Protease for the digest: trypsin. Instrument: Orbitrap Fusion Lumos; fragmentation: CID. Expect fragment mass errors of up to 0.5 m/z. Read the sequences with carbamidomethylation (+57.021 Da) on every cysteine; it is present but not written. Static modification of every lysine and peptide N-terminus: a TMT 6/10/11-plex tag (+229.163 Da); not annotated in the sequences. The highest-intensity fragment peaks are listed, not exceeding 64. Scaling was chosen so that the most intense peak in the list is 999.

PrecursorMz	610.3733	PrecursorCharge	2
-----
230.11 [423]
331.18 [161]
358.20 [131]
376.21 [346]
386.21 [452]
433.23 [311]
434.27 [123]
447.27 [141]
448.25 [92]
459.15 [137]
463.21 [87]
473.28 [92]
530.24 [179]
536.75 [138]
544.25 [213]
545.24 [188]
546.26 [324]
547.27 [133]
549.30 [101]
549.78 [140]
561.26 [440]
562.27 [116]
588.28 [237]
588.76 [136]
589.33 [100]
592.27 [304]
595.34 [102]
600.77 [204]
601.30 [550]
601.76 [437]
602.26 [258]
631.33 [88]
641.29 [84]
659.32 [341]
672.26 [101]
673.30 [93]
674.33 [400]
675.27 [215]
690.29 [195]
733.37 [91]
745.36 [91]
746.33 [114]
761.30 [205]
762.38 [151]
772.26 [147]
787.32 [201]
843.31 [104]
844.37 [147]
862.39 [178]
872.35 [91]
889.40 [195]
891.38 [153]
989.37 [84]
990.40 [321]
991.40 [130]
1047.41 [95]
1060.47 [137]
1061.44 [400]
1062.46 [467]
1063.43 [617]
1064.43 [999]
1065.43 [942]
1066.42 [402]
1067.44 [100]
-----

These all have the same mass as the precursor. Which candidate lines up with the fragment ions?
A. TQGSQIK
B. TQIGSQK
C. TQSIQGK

C
Count of matched b and y ions: 6 for A, 6 for B and 12 for C.

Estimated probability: 0.99
Peak assignments:
- y1, 376.21
- y2, 433.23
- y3, 561.26
- y4, 674.33
- y5, 761.30
- y6, 889.40
- b1, 331.18
- b2, 459.15
- b3, 546.26
- b4, 659.32
- b5, 787.32
- b6, 844.37
- y1-H2O, 358.20
- y3-NH3, 544.25
- b4-H2O, 641.29
- a4, 631.33
- parent-H2O++, 601.30
- y2 iso1, 434.27
- b3 iso1, 547.27
- y3 iso1, 562.27
- y4 iso1, 675.27